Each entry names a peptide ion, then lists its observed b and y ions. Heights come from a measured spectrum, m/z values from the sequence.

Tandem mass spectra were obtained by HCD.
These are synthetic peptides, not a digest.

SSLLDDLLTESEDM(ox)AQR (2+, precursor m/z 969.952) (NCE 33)
175.07 7 b_2
175.12 99 y_1
288.16 60 b_3
303.18 10 y_2
374.21 13 y_3
401.24 9 b_4
516.27 14 b_5
521.25 31 y_4
631.29 24 b_6
636.28 19 y_5
765.32 10 y_6
852.35 54 y_7
981.39 34 y_8
1082.44 100 y_9
1195.53 79 y_10
1303.63 15 b_12
1308.61 21 y_11
1423.64 18 y_12
1538.66 32 y_13

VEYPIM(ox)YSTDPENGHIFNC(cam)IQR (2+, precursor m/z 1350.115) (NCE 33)
175.12 59 y_1
229.12 100 b_2
303.18 44 y_2
392.18 46 b_3
416.26 21 y_3
489.23 30 b_4
912.42 18 b_7
1144.57 35 y_9

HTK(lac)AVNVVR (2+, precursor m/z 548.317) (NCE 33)
175.12 32 y_1
239.11 48 b_2
274.19 4 y_2
305.17 1 b_5++
362.19 1 b_6++
373.26 3 y_3
411.73 2 b_7++
429.26 1 y_7++
439.23 5 b_3
479.79 4 y_8++
487.30 10 y_4
510.27 6 b_4
586.37 18 y_5
609.34 4 b_5
657.40 51 y_6
723.38 6 b_6
822.45 8 b_7
857.52 88 y_7
921.52 2 b_8
958.57 100 y_8

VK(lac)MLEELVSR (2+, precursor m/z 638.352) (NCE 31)
175.12 36 y_1
262.15 13 y_2
300.19 81 b_2
361.22 8 y_3
423.24 1 y_7++
431.23 15 b_3
458.25 1 b_7++
474.30 14 y_4
544.32 4 b_4
588.82 12 y_9++
603.35 18 y_5
732.39 30 y_6
802.40 1 b_6
845.47 42 y_7
915.49 1 b_7
976.51 100 y_8
1176.63 5 y_9

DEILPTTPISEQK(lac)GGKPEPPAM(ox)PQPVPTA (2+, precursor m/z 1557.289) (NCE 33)
191.10 6 y_2
245.08 87 b_2
288.16 100 y_3
358.16 84 b_3
471.24 19 b_4
484.28 31 y_5
709.39 22 y_7
1121.57 26 y_11
1347.66 9 y_13

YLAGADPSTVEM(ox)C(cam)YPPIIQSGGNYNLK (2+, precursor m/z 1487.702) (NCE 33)
277.15 10 b_2
374.24 11 y_3
591.28 11 b_6
708.37 10 y_6
765.39 18 y_7
852.42 23 y_8
876.41 9 b_9
980.48 32 y_9
1093.56 28 y_10
1303.70 18 y_12
1400.75 100 y_13
1563.82 9 y_14

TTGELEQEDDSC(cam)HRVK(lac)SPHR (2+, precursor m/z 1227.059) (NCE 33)
175.12 38 y_1
203.10 58 b_2
389.17 100 b_4
502.25 49 b_5

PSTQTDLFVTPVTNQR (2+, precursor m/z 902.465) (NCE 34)
175.12 100 y_1
185.09 44 b_2
286.14 17 b_3
414.20 11 b_4
518.27 17 y_4
630.27 19 b_6
714.39 83 y_6
815.44 85 y_7
914.51 81 y_8
1061.57 89 y_9
1174.66 53 y_10
1289.68 45 y_11
1390.73 45 y_12
1518.79 11 y_13

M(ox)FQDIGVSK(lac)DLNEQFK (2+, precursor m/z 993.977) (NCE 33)
147.11 13 y_1
294.18 12 y_2
295.11 39 b_2
422.24 12 y_3
423.17 32 b_3
538.20 72 b_4
551.28 19 y_4
651.28 6 b_5
665.33 23 y_5
708.30 6 b_6
778.41 30 y_6
893.44 30 y_7
1093.55 19 y_8
1180.58 73 y_9
1279.65 18 y_10
1336.67 100 y_11
1449.76 21 y_12
1564.79 16 y_13

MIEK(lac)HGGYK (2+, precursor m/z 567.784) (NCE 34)
147.11 14 y_1
245.13 26 b_2
310.18 4 y_2
367.20 6 y_3
374.17 5 b_3
381.20 3 y_6++
424.22 31 y_4
445.72 12 y_7++
502.26 18 y_8++
561.28 47 y_5
711.35 3 b_5
761.39 37 y_6
825.39 4 b_7
890.44 100 y_7
988.46 3 b_8
1003.52 29 y_8

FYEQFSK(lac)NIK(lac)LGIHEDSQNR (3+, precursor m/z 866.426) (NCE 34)
175.12 33 y_1
289.16 6 y_2
311.14 50 b_2
417.22 9 y_3
440.18 21 b_3
443.19 26 y_7++
504.25 48 y_4
528.25 18 y_9++
568.24 8 b_4
584.79 15 y_10++
619.28 24 y_5
684.85 26 y_11++
715.31 6 b_5
741.39 16 y_12++
748.32 34 y_6
798.41 24 y_13++
885.38 74 y_7
898.47 17 y_14++
941.98 33 y_15++
998.47 13 y_8
1015.52 24 y_16++
1055.49 100 y_9
1079.55 7 y_17++
1144.07 7 y_18++
1168.57 71 y_10
1225.60 5 y_19++
1229.58 4 b_9
1368.69 54 y_11
1481.77 12 y_12
1595.81 13 y_13

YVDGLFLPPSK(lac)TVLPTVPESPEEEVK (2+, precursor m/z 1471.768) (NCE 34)
147.11 7 y_1
246.18 7 y_2
435.19 7 b_4
504.27 6 y_4
695.34 8 b_6
730.36 27 y_6
817.39 19 y_7
1043.49 100 y_9
1068.06 17 y_19++
1142.56 10 y_10
1340.66 63 y_12
1453.74 12 y_13

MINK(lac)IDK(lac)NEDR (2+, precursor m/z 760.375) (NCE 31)
175.12 64 y_1
245.13 25 b_2
290.15 15 y_2
359.17 38 b_3
419.19 15 y_3
533.23 12 y_4
559.29 38 b_4
581.29 5 y_8++
638.31 7 y_9++
672.37 2 b_5
733.35 45 y_5
848.37 100 y_6
961.46 84 y_7
987.52 1 b_7
1161.57 24 y_8
1275.62 53 y_9

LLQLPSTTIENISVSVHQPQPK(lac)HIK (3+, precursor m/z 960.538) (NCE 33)
147.11 30 y_1
227.18 42 b_2
260.20 11 y_2
355.23 100 b_3
397.26 17 y_3
694.42 32 y_5
919.54 71 y_7
1029.57 9 b_19++
1184.65 23 y_9
1206.65 34 y_21++
1370.75 20 y_11
1469.82 10 y_12
1556.85 22 y_13